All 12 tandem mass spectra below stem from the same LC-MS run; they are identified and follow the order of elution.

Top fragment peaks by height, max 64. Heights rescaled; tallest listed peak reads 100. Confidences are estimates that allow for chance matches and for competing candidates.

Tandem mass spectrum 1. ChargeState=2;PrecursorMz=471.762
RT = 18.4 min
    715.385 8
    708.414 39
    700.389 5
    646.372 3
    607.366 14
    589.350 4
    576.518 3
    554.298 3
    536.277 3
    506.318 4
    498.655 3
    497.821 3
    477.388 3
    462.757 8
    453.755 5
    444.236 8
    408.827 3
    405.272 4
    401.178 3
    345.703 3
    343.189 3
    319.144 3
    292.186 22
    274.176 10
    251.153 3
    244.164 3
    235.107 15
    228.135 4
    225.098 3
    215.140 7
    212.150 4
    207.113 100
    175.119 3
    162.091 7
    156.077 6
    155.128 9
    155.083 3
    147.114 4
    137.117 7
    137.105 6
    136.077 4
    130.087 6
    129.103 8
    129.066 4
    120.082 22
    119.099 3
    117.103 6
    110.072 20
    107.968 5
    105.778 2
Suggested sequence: SFTTTIHK(+8.01)
Confidence: confident
Also possible: -
Modifications: a heavy SILAC label on K8
Formula: C36[13C]6H67N9[15N]2O13
Cleavages seen: 6 of 7
Order not shown by the fragments: S1-F2
Peaks accounted for:
155.128 → y1 +K(+8.01)
292.186 → y2 +H
405.272 → y3 +I
506.318 → y4 +T
607.366 → y5 +T
708.414 → y6 +T
235.107 → b2 +SF
137.117 → y1-H2O
274.176 → y2-H2O
589.350 → y5-H2O
345.703 → y6-H2O++
207.113 → a2
462.757 → prec-H2O++
215.140 → internal TI
110.072 → imm(H)
120.082 → imm(F)

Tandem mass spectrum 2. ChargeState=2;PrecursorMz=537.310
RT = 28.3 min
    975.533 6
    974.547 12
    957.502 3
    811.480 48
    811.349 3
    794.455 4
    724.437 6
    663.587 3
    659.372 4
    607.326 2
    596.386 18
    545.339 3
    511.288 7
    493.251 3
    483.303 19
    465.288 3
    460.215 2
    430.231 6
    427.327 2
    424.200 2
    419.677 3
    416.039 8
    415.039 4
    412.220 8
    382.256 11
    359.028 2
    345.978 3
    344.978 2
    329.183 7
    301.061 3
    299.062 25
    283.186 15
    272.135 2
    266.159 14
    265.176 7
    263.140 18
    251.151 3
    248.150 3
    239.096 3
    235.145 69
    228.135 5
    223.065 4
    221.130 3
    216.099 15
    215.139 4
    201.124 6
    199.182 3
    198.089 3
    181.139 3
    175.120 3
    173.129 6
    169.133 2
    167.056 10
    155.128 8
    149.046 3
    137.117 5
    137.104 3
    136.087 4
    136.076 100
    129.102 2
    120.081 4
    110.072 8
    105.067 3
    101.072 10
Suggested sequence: VYSQITVQK(+8.01)
Confidence: confident
Also possible: -
Modifications: a heavy SILAC label on K9
Formula: C42[13C]6H80N10[15N]2O15
Cleavages seen: 7 of 8
Order not shown by the fragments: S3-Q4
Peaks accounted for:
155.128 → y1 +K(+8.01)
283.186 → y2 +Q
382.256 → y3 +V
483.303 → y4 +T
596.386 → y5 +I
811.480 → y7 +SQ
974.547 → y8 +Y
263.140 → b2 +VY
137.117 → y1-H2O
265.176 → y2-H2O
266.159 → y2-NH3
465.288 → y4-H2O
794.455 → y7-NH3
460.215 → b4-H2O
235.145 → a2
173.129 → internal TV-CO
198.089 → internal SQ-H2O
201.124 → internal TV
215.139 → internal IT
216.099 → internal SQ
228.135 → internal VQ
329.183 → internal SQI
430.231 → internal SQIT
101.072 → imm(Q)
136.076 → imm(Y)

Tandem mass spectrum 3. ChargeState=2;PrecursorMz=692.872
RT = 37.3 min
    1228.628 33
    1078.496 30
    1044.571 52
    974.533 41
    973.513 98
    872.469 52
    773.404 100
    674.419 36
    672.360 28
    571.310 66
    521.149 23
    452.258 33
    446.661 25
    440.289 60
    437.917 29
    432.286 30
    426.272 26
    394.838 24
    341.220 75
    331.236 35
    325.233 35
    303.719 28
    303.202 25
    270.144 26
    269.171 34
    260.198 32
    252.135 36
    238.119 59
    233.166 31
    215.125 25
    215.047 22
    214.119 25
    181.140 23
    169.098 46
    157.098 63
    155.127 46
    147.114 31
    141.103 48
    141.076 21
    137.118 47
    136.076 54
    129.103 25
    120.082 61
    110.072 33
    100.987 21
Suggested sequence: VGSPATVTFQQNK(+8.01)
Confidence: confident
Also possible: -
Modifications: a heavy SILAC label on K13
Formula: C54[13C]6H97N15[15N]2O20
Cleavages seen: 9 of 12
Order not shown by the fragments: V1-G2, F9-Q11
Peaks accounted for:
155.127 → y1 +K(+8.01)
269.171 → y2 +N
672.360 → y5 +FQQ
773.404 → y6 +T
872.469 → y7 +V
973.513 → y8 +T
1044.571 → y9 +A
571.310 → y10++ +P
1228.628 → y11 +S
157.098 → b2 +VG
137.118 → y1-H2O
129.103 → a2
252.135 → internal PAT-H2O
270.144 → internal PAT
120.082 → imm(F)

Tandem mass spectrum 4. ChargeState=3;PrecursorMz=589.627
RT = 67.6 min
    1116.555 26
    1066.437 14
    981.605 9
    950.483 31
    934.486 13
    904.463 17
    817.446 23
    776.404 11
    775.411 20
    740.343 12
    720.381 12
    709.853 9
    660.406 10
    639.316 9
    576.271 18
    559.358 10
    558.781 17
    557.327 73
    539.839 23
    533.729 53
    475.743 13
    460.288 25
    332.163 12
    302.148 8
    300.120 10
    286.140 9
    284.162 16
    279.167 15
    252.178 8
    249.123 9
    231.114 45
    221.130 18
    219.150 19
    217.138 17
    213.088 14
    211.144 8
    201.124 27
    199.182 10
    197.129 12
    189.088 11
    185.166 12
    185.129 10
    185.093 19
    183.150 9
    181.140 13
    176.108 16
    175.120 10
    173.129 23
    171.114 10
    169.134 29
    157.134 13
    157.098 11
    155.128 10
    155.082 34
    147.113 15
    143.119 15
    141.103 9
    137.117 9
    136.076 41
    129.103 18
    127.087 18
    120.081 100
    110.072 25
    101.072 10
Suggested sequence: FTTPGFPDSPYPAHAR(+6.02)
Confidence: confident
Also possible: -
Modifications: a heavy SILAC label on R16
Formula: C76[13C]6H113N21O23
Cleavages seen: 8 of 15
Order not shown by the fragments: F1-T2, T3-F6, P7-D8, P12-H14
Peaks accounted for:
181.140 → y1 +R(+6.02)
252.178 → y2 +A
557.327 → y5 +PAH
279.167 → y5++
720.381 → y6 +Y
817.446 → y7 +P
904.463 → y8 +S
1116.555 → y10 +PD
558.781 → y10++
249.123 → b2 +FT
231.114 → b2-H2O
332.163 → b3-H2O
221.130 → a2
300.120 → internal PDS
110.072 → imm(H)
120.081 → imm(F)
136.076 → imm(Y)

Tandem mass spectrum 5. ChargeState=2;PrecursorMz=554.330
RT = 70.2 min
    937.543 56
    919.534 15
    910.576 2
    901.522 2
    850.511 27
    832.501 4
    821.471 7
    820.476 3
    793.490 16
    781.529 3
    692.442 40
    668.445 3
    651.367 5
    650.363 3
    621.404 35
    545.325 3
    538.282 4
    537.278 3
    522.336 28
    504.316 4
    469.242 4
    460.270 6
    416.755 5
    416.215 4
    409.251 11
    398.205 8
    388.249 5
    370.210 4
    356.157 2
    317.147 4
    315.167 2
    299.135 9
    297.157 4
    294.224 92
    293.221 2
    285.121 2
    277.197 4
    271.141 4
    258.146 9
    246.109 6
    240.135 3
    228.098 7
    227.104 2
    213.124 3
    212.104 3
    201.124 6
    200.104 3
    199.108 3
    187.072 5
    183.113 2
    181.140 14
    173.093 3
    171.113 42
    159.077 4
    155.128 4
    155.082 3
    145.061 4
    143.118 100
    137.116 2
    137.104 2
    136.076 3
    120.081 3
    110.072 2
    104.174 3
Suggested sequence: GLSGTAVLDLR(+6.02)
Confidence: confident
Also possible: -
Modifications: a heavy SILAC label on R11
Formula: C41[13C]6H84N14O16
Cleavages seen: 9 of 10
Order not shown by the fragments: G1-L2
Peaks accounted for:
181.140 → y1 +R(+6.02)
294.224 → y2 +L
409.251 → y3 +D
522.336 → y4 +L
621.404 → y5 +V
692.442 → y6 +A
793.490 → y7 +T
850.511 → y8 +G
937.543 → y9 +S
171.113 → b2 +GL
258.146 → b3 +S
315.167 → b4 +G
416.215 → b5 +T
277.197 → y2-NH3
832.501 → y8-H2O
416.755 → y8-H2O++
919.534 → y9-H2O
460.270 → y9-H2O++
240.135 → b3-H2O
297.157 → b4-H2O
398.205 → b5-H2O
469.242 → b6-H2O
143.118 → a2
545.325 → prec-H2O++
145.061 → internal SG
155.082 → internal TA-H2O
159.077 → internal GT
173.093 → internal TA
183.113 → internal LS-H2O
201.124 → internal LS
228.098 → internal SGT-H2O
246.109 → internal SGT
317.147 → internal SGTA

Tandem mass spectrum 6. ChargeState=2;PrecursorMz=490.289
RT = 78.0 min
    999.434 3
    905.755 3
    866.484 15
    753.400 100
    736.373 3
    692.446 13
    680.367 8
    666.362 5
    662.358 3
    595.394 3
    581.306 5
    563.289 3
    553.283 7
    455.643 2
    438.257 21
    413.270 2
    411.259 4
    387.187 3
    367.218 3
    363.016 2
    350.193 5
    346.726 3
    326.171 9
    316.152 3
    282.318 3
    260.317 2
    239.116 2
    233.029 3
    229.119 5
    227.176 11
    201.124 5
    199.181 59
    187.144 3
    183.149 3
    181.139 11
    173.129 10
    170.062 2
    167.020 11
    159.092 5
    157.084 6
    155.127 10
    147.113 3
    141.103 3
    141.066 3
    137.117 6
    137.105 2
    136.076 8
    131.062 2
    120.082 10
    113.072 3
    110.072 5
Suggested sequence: IISLDAWR(+6.02)
Confidence: confident
Also possible: -
Modifications: a heavy SILAC label on R8
Formula: C39[13C]6H72N12O12
Cleavages seen: 7 of 7
Order not shown by the fragments: none
Peaks accounted for:
181.139 → y1 +R(+6.02)
367.218 → y2 +W
438.257 → y3 +A
553.283 → y4 +D
666.362 → y5 +L
753.400 → y6 +S
866.484 → y7 +I
227.176 → b2 +II
350.193 → y2-NH3
736.373 → y6-NH3
199.181 → a2
173.129 → internal IS-CO
201.124 → internal IS
229.119 → internal LD
316.152 → internal SLD
387.187 → internal SLDA
159.092 → imm(W)

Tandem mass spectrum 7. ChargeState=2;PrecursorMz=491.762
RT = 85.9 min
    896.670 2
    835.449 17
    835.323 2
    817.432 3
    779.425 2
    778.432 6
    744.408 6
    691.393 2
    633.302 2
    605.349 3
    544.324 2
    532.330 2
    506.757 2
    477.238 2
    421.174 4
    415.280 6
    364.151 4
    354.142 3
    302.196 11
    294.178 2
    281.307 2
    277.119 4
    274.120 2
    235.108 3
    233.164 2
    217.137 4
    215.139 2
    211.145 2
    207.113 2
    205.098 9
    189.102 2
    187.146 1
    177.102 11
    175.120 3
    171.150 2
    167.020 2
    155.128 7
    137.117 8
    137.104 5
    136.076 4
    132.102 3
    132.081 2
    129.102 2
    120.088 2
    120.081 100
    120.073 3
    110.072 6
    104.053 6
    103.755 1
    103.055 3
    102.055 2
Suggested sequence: FGSFEIFK(+8.01)
Confidence: confident
Also possible: -
Modifications: a heavy SILAC label on K8
Formula: C43[13C]6H67N7[15N]2O12
Cleavages seen: 7 of 7
Order not shown by the fragments: none
Peaks accounted for:
155.128 → y1 +K(+8.01)
302.196 → y2 +F
415.280 → y3 +I
544.324 → y4 +E
691.393 → y5 +F
778.432 → y6 +S
835.449 → y7 +G
205.098 → b2 +FG
137.117 → y1-H2O
817.432 → y7-H2O
274.120 → b3-H2O
177.102 → a2
207.113 → internal SF-CO
235.108 → internal SF
277.119 → internal FE
364.151 → internal SFE
421.174 → internal GSFE
477.238 → internal SFEI
102.055 → imm(E)
120.081 → imm(F)

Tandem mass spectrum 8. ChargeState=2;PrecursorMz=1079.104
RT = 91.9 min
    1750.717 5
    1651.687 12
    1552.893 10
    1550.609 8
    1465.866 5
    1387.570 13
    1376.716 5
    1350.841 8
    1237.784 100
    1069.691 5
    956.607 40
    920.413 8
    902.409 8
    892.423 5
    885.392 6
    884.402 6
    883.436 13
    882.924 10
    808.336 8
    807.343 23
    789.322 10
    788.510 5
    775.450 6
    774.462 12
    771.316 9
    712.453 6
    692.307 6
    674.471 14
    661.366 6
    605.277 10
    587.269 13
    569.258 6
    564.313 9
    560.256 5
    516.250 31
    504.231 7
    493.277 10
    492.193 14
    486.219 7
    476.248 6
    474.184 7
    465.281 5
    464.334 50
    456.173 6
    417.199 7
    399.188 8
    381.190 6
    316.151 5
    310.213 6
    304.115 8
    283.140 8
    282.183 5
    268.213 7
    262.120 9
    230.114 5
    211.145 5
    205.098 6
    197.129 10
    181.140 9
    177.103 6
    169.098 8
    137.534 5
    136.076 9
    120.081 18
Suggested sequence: TSSTDLSDIPALPANPIPVIK(+8.01)
Confidence: confident
Also possible: -
Modifications: a heavy SILAC label on K21
Formula: C90[13C]6H161N21[15N]2O32
Cleavages seen: 11 of 20
Order not shown by the fragments: T1-D5, P10-A11, P13-A14, P16-I17, P18-V19, I20-K21
Peaks accounted for:
268.213 → y2 +IK(+8.01)
464.334 → y4 +PV
674.471 → y6 +PI
788.510 → y7 +N
956.607 → y9 +PA
1069.691 → y10 +L
1237.784 → y12 +PA
1350.841 → y13 +I
1465.866 → y14 +D
1552.893 → y15 +S
492.193 → b5
605.277 → b6 +L
692.307 → b7 +S
807.343 → b8 +D
920.413 → b9 +I
474.184 → b5-H2O
587.269 → b6-H2O
789.322 → b8-H2O
902.409 → b9-H2O
892.423 → a9
169.098 → internal PA
197.129 → internal PV
211.145 → internal IP
282.183 → internal IPA
283.140 → internal PAN
304.115 → internal STD
310.213 → internal IPV
316.151 → internal DLS
417.199 → internal STDL
493.277 → internal PANPI
564.313 → internal PALPAN

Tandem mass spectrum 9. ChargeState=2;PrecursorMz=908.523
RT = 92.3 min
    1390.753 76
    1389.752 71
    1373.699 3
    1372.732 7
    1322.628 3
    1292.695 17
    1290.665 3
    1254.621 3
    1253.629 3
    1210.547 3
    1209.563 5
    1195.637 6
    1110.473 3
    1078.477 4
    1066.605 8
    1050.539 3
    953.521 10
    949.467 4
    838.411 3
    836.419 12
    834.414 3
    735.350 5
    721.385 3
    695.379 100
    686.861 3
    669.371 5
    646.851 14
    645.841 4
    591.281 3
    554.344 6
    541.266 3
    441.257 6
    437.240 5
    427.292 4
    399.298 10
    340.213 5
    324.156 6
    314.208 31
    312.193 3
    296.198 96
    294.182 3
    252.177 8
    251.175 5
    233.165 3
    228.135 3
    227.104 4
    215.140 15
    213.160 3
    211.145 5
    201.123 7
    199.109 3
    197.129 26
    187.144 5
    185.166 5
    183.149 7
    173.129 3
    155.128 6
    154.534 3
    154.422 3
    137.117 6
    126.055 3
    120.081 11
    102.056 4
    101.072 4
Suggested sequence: LTVLPPELGNLDLTGQK(+8.01)
Confidence: confident
Also possible: -
Modifications: a heavy SILAC label on K17
Formula: C75[13C]6H138N18[15N]2O26
Cleavages seen: 12 of 16
Order not shown by the fragments: L1-T2, G9-L11, G15-Q16
Peaks accounted for:
155.128 → y1 +K(+8.01)
340.213 → y3 +GQ
441.257 → y4 +T
554.344 → y5 +L
669.371 → y6 +D
953.521 → y9 +GNL
1066.605 → y10 +L
1195.637 → y11 +E
1292.695 → y12 +P
646.851 → y12++
1389.752 → y13 +P
695.379 → y13++
215.140 → b2 +LT
314.208 → b3 +V
427.292 → b4 +L
137.117 → y1-H2O
1372.732 → y13-NH3
686.861 → y13-NH3++
197.129 → b2-H2O
296.198 → b3-H2O
187.144 → a2
399.298 → a4
173.129 → internal TV-CO
183.149 → internal LP-CO
185.166 → internal VL-CO
199.109 → internal PE-CO
201.123 → internal TV
211.145 → internal LP
213.160 → internal VL
227.104 → internal PE
228.135 → internal NL
324.156 → internal PPE
437.240 → internal LPPE
101.072 → imm(Q)
102.056 → imm(E)
1390.753 → y13 isotope

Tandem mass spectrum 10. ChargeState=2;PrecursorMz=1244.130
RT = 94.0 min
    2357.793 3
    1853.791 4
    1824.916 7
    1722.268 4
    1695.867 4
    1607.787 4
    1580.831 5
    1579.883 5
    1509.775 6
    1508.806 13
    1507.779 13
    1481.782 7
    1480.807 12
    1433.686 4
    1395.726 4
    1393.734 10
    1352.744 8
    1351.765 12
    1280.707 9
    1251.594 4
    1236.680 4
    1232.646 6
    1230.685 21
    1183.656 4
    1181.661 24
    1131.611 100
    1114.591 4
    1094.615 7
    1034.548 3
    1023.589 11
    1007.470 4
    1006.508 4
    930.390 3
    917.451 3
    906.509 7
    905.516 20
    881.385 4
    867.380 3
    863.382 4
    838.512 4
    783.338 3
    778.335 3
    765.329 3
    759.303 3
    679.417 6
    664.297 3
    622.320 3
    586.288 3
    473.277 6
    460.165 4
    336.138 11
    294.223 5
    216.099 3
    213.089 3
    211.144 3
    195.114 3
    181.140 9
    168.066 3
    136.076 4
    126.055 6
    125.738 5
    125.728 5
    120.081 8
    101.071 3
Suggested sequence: GMFLSQEDVEAVSANATAATTVLR(+6.02)
Confidence: probable
Also possible: -
Modifications: a heavy SILAC label on R24
Formula: C99[13C]6H173N29O38S
Cleavages seen: 10 of 23
Order not shown by the fragments: G1-F3, L4-D8, A11-V12, N15-A16, T17-V22
Peaks accounted for:
181.140 → y1 +R(+6.02)
294.223 → y2 +L
838.512 → y8
1023.589 → y10 +NA
1094.615 → y11 +A
1181.661 → y12 +S
1351.765 → y14 +AV
1480.807 → y15 +E
1579.883 → y16 +V
336.138 → b3 +GMF
460.165 → internal SQED
101.071 → imm(Q)
120.081 → imm(F)

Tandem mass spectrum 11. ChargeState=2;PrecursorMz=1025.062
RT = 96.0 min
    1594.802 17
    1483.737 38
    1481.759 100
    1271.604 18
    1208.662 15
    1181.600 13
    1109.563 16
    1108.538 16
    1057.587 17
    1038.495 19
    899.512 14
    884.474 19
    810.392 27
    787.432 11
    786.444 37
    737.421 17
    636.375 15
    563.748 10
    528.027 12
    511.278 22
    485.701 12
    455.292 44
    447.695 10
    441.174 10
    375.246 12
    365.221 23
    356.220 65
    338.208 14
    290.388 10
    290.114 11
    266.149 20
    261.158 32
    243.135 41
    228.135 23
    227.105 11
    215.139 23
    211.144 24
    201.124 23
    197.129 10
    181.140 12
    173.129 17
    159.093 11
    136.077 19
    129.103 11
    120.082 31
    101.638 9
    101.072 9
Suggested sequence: ELLVLPIYANLPSDMQAR(+6.02)
Confidence: confident
Also possible: -
Modifications: a heavy SILAC label on R18
Formula: C86[13C]6H151N23O27S
Cleavages seen: 7 of 17
Order not shown by the fragments: E1-L2, P6-L11, P12-D14, M15-A17
Peaks accounted for:
181.140 → y1 +R(+6.02)
511.278 → y4 +MQA
810.392 → y7 +PSD
1481.759 → y13
243.135 → b2 +EL
356.220 → b3 +L
455.292 → b4 +V
338.208 → b3-H2O
215.139 → a2
211.144 → internal LP
228.135 → internal NL
101.072 → imm(Q)
136.077 → imm(Y)

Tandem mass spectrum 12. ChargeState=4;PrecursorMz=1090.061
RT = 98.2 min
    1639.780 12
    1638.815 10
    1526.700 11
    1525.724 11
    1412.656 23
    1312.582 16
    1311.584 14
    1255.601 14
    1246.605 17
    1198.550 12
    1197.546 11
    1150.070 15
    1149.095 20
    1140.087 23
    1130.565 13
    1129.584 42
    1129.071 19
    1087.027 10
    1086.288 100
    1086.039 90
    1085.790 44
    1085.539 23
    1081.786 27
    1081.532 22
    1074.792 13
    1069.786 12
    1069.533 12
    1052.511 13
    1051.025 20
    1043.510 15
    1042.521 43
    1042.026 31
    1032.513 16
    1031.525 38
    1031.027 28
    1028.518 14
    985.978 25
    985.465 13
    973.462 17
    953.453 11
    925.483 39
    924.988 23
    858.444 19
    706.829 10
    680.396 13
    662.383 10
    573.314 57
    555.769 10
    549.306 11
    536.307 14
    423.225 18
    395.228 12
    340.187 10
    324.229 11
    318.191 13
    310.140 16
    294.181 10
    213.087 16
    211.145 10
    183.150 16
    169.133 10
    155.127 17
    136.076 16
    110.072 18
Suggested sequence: EPILNIHDLTQIHSDM(+15.99)NLPVPDPILLTNSHDGLDGPTYK(+8.01)
Confidence: probable
Also possible: -
Modifications: oxidation on M16 and a heavy SILAC label on K39
Formula: C186[13C]6H302N48[15N]2O63S
Cleavages seen: 17 of 38
Order not shown by the fragments: E1-I3, L4-I6, H7-Q11, I12-L18, P19-V20, P21-D22, P23-I24, G32-D34, G35-T37
Peaks accounted for:
155.127 → y1 +K(+8.01)
318.191 → y2 +Y
573.314 → y5 +GPT
858.444 → y8 +GLD
973.462 → y9 +D
555.769 → y10++ +H
1197.546 → y11 +S
1311.584 → y12 +N
1412.656 → y13 +T
706.829 → y13++
1525.724 → y14 +L
1638.815 → y15 +L
924.988 → y17++ +PI
1031.027 → y19++ +PD
1129.071 → y21++ +PV
1028.518 → y28+++
340.187 → b3 +EPI
680.396 → b6 +LNI
1051.025 → b18++
1149.095 → b20++ +PV
549.306 → b5-H2O
662.383 → b6-H2O
1129.584 → b10-NH3
985.465 → b17-H2O++
985.978 → b17-NH3++
1042.026 → b18-H2O++
1042.521 → b18-NH3++
1140.087 → b20-H2O++
1246.605 → b22-NH3++
1085.539 → prec-H2O++++
1085.790 → prec-NH3++++
183.150 → internal PI-CO
211.145 → internal PI
213.087 → internal PD
294.181 → internal PVP
310.140 → internal PDP
324.229 → internal PIL
423.225 → internal PDPI
536.307 → internal PDPIL
110.072 → imm(H)
136.076 → imm(Y)
925.483 → y17++ isotope
1031.525 → y19++ isotope
1086.039 → prec-NH3++++ isotope
1086.288 → prec-NH3++++ 2nd isotope
1198.550 → y11 isotope
1312.582 → y12 isotope

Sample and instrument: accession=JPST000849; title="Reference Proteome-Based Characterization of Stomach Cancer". Taxon: Homo sapiens. Gastric cancer cell lysates mixed with a heavy SILAC-labelled reference proteome, digested, peptides fractionated, and fractions analysed by LC-MS/MS on a Q Exactive. Conditions of this sample: strain: SNU-16; material: cells; health: stomach cancer; fraction: fraction 6. Protein digestion was performed with trypsin. MS instrument: Q Exactive | fragmentation: HCD.